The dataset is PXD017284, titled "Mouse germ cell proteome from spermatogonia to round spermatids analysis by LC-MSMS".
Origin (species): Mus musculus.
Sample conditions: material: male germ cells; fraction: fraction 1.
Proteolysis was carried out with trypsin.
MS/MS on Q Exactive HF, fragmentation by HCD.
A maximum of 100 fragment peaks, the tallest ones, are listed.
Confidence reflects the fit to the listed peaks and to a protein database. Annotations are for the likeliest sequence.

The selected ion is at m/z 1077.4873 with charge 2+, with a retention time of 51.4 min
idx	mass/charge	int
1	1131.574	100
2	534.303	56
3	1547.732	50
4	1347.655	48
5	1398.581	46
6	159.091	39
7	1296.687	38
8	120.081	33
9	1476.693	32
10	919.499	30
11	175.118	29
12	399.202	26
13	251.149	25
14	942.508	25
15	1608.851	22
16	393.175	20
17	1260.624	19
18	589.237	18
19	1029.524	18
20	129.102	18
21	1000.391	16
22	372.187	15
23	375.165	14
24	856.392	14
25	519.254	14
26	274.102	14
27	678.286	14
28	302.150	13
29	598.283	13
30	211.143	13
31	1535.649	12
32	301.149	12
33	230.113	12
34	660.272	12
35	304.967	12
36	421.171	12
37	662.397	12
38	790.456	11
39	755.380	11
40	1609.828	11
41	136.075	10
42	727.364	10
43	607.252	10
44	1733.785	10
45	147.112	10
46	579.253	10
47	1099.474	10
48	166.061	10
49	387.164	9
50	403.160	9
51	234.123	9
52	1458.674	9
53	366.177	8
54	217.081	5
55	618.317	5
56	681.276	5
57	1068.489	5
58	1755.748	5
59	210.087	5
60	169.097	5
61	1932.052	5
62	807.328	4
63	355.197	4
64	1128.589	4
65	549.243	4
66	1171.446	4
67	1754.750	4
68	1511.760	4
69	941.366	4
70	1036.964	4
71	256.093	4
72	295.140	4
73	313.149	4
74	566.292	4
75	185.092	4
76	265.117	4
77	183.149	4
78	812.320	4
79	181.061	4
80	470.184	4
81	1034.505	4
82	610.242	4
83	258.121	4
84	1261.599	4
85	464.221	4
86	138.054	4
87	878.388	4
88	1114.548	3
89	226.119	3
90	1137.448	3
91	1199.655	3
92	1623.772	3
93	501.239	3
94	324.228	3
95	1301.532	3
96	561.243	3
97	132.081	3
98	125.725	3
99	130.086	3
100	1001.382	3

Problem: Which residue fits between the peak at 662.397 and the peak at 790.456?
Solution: A difference of 128.059 is observed; it matches glutamine (Q), residue mass 128.059.

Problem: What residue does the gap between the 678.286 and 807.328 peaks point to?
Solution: The residue mass of glutamate (E) is 129.043, which matches the gap of 129.042.

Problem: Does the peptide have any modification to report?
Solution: No, none.

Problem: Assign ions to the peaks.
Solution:
- y1, 175.118
- y4, 534.303
- y5, 662.397
- y6, 790.456
- y7, 919.499
- y9, 1131.574
- y9^2, 566.292
- y10, 1260.624
- y11, 1347.655
- y12, 1476.693
- y13, 1547.732
- b2, 217.081
- b3, 274.102
- b4, 421.171
- b5, 607.252
- b6, 678.286
- b7, 807.328
- y9-NH3, 1114.548
- y12-H2O, 1458.674
- b3-H2O, 256.093
- b4-H2O, 403.160
- b5-H2O, 589.237
- b6-H2O, 660.272
- a4, 393.175
- a5, 579.253
- precursor-H2O^2, 1068.489
- int WA, 258.121
- int WAE, 387.164
- int PDEQ, 470.184
- int PDEQK, 598.283
- imm F, 120.081
- imm Y, 136.075
- imm W, 159.091

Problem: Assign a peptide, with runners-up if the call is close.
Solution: ESGFWAESEPDEQKPYVR
Chance of being right: 0.99
Alternative assignments: nothing close